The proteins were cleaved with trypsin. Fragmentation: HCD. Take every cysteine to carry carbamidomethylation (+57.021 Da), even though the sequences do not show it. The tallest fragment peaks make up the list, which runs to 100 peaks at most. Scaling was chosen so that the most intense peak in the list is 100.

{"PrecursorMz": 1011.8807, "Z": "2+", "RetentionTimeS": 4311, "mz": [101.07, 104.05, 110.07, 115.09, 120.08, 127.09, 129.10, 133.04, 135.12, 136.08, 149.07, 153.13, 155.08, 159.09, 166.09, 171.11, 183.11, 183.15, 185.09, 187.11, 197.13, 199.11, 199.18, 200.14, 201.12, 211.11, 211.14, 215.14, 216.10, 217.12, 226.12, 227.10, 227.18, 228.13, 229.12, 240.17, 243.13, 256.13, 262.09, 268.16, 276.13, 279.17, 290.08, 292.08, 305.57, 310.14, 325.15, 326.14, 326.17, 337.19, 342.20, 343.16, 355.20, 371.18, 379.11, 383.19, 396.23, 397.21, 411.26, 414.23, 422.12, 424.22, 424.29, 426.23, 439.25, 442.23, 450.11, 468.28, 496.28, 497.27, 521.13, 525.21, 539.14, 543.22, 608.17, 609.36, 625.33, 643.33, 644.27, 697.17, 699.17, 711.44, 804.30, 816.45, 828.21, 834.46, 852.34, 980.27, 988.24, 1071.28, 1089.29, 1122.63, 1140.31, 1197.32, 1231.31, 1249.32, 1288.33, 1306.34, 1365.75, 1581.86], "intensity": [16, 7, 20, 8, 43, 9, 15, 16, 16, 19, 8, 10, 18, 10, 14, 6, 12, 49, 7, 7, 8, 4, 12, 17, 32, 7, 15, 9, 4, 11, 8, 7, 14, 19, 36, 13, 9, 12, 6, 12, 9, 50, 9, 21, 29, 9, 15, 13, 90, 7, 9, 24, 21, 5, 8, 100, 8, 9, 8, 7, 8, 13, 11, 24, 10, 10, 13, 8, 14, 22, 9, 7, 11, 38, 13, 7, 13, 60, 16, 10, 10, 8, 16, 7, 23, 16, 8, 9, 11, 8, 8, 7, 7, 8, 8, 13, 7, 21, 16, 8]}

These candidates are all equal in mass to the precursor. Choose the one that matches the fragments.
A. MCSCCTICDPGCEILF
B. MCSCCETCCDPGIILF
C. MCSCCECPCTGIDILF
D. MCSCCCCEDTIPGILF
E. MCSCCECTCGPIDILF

It's E: MCSCCECTCGPIDILF. How many b and y ions does each candidate match? 6 for A, 9 for B, 8 for C, 6 for D and 11 for E.

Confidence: 0.99
Ions assigned: 104.05 [Imm-M], 120.08 [Imm-F], 133.04 [Imm-C(cam)], 166.09 [y1], 279.17 [y2], 292.08 [b2], 379.11 [b3], 521.13 [b4-H2O], 539.14 [b4], 699.17 [b5], 828.21 [b6], 988.24 [b7], 1071.28 [b8-H2O], 1089.29 [b8], 1231.31 [b9-H2O], 1249.32 [b9], 1288.33 [b10-H2O], 1306.34 [b10]